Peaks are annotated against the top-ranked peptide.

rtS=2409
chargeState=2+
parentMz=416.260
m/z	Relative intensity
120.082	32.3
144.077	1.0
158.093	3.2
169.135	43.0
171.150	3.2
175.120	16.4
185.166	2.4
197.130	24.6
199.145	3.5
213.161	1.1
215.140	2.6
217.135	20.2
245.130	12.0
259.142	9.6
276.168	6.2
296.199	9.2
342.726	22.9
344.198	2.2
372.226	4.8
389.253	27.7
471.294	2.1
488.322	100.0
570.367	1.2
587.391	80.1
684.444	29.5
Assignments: 488.322 = y4, 587.391 = y5, 169.135 = int(PV-28), 120.082 = imm. F, 684.444 = y6, 389.253 = y3, 197.130 = int(PV), 342.726 = y6^2, 217.135 = a2, 175.120 = y1, 245.130 = b2, 259.142 = y2-17, 296.199 = int(PVV), 276.168 = y2, 372.226 = y3-17, 199.145 = int(VV), 171.150 = int(VV-28), 158.093 = y1-17, 215.140 = int(IT), 185.166 = int(VI-28), 344.198 = b3, 471.294 = y4-17, 570.367 = y5-17, 213.161 = int(VI)
Putative peptide: FPVVITR
Confidence: 99%
Mods: none; Formula: C40H66N10O9; Share of listed intensity explained: 100%; Backbone bonds with an ion: 6 of 6; Protein: dTDP-D-glucose 4,6-dehydratase (TGDS, O95455); Position in protein: 186-192; Observed mass: 830.505 Da

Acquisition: This sample is of Homo sapiens origin. The digest was prepared with trypsin. The experiment used HCD for fragmentation.